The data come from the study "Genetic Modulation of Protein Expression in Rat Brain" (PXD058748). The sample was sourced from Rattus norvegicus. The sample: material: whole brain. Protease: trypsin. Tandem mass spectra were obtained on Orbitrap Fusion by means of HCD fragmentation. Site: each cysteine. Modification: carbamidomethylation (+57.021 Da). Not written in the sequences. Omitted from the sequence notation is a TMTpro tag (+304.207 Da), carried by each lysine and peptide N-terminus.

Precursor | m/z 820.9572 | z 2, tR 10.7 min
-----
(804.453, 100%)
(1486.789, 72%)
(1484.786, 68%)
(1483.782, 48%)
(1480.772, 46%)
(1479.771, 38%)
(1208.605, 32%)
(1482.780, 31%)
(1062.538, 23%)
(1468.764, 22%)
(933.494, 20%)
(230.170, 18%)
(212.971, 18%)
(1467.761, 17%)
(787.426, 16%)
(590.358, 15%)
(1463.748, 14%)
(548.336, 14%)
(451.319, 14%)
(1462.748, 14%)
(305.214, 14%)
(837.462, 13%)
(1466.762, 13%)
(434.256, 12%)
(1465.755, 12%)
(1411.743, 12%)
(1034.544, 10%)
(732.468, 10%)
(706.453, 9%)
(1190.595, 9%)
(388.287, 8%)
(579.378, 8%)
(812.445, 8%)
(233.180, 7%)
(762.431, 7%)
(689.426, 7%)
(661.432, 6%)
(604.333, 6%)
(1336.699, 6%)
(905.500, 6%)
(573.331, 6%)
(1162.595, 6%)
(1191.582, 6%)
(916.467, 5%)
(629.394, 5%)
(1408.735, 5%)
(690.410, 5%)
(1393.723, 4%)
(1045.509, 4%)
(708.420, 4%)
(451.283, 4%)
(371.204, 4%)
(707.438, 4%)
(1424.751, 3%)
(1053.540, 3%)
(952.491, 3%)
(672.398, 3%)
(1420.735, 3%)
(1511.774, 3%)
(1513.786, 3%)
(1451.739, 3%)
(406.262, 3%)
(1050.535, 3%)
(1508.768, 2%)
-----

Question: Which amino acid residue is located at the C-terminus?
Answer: That is lysine (K).

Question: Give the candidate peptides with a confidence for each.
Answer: ERVDEEQK (99%)

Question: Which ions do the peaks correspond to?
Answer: tag ion = 305.214; int(RVD) = 371.204; a1+ = 406.262; b1+ = 434.256; y1+ = 451.319; b2-NH3+ = 573.331; y2+ = 579.378; b2+ = 590.358; y7++ = 604.333; a3+ = 661.432; b3-NH3+ = 672.398; b3+ = 689.426; y3-H2O+ = 690.410; y3+ = 708.420; b4-NH3+ = 787.426; b4+ = 804.453; p-NH3++ = 812.445; y4+ = 837.462; a5+ = 905.500; b5-NH3+ = 916.467; b5+ = 933.494; y5+ = 952.491; a6+ = 1034.544; b6-NH3+ = 1045.509; b6+ = 1062.538; a7+ = 1162.595; b7+ = 1190.595